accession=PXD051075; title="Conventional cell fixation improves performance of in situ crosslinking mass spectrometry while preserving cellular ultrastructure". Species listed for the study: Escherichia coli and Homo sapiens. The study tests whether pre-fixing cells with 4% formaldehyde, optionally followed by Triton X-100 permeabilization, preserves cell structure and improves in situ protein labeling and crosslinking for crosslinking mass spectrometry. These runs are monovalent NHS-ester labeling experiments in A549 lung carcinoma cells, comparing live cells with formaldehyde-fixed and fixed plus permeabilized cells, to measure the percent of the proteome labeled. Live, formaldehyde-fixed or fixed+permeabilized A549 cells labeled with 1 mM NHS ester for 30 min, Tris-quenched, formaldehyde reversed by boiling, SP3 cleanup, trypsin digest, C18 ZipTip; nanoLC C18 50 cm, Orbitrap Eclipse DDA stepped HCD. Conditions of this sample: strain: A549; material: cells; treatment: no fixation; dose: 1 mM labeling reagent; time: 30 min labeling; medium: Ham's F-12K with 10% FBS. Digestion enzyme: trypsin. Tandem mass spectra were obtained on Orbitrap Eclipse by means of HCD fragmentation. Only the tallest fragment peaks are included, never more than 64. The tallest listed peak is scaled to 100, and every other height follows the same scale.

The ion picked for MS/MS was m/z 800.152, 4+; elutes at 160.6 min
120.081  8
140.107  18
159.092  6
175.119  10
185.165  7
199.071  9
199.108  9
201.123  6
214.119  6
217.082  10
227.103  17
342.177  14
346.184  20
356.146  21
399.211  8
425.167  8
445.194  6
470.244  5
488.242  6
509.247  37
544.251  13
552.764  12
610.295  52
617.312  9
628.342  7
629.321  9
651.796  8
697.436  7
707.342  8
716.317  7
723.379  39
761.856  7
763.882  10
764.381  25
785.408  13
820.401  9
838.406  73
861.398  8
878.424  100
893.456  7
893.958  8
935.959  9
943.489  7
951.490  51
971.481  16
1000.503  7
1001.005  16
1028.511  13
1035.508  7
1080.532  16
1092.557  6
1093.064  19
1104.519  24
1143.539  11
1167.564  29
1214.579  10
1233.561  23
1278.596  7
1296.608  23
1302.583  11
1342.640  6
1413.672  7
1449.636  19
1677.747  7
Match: VNQIGSVTESLQAC[+57.0215]K[+57.0215]LAQANGWGVMVSHR
Estimated confidence: 0.35
Neutral mass: 3196.579 Da
Peak labels: 159.092 -> Imm-W, 175.119 -> y1, 214.119 -> b2, 342.177 -> b3, 399.211 -> y3, 629.321 -> y5, 785.408 -> y7, 893.456 -> b16^2, 893.958 -> b16^2 M+1, 935.959 -> y16^2, 971.481 -> y8, 1028.511 -> y9, 1035.508 -> y18^2